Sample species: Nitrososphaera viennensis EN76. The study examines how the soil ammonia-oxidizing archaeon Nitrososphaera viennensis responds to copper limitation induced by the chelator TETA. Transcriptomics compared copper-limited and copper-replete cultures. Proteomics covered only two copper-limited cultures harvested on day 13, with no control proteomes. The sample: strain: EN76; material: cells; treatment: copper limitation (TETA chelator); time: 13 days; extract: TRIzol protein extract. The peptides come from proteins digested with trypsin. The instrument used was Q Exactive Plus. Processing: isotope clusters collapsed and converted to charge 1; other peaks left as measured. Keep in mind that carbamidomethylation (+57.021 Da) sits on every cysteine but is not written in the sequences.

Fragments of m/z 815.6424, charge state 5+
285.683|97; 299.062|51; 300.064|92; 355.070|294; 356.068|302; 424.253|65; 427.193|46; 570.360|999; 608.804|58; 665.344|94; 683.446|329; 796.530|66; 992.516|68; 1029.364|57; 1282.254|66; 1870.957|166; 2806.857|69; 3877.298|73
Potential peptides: {"TSIAHAIAEQHGILWQNIYSGIFRDLDEVLIPAGVVK": 0.60}
Marked peaks:
570.360,y6
285.683,y6²⁺
683.446,y7
796.530,y8
608.804,b12²⁺
665.344,b13²⁺
1870.957,b17
992.516,b18²⁺
424.253,int PAGVV